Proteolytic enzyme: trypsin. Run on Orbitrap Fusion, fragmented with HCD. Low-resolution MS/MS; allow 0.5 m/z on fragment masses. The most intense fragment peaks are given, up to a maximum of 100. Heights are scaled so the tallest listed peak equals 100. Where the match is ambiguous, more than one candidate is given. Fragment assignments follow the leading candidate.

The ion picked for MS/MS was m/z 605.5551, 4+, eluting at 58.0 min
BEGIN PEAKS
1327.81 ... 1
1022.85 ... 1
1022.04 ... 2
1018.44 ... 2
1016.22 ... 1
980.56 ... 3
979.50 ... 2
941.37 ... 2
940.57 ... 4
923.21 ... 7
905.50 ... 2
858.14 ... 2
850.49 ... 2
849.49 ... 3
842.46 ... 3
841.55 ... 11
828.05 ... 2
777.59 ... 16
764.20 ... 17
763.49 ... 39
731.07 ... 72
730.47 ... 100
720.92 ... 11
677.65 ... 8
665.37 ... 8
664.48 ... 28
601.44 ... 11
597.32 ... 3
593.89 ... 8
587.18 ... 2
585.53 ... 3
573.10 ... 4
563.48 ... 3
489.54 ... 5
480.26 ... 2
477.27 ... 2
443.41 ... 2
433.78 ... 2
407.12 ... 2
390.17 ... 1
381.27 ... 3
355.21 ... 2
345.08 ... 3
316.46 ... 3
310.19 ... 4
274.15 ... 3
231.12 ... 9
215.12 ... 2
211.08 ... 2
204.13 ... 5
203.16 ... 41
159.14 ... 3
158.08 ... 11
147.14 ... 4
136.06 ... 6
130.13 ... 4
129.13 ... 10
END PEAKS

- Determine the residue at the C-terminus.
  Lysine (K).

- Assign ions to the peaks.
  129.13: y1-H2O | 136.06: Y immonium | 147.14: y1 | 203.16: a2 | 231.12: b2 | 310.19: y2 | 381.27: y3 | 443.41: y12+++ | 597.32: y5 | 601.44: precursor-H2O++++ | 664.48: y12++ | 677.65: y18+++ | 720.92: y13++ | 730.47: y20+++ | 763.49: y21+++ | 777.59: y14++ | 841.55: y15++ | 849.49: b8-NH3 | 923.21: y16++ | 979.50: b9

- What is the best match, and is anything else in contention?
  MVSADAYKIIPGSRADFSEAYK (0.99)

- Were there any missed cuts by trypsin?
  2 left uncut: after K8 and R14.

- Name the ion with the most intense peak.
  You are looking at y20+++ at m/z 730.47, which corresponds to the last 20 residues (SADAYKIIPGSRADFSEAYK), charge 3+.

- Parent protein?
  2',3'-cyclic-nucleotide 3'-phosphodiesterase (Cnp, P16330), residues 80 to 101.

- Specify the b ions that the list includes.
  b2 and b9.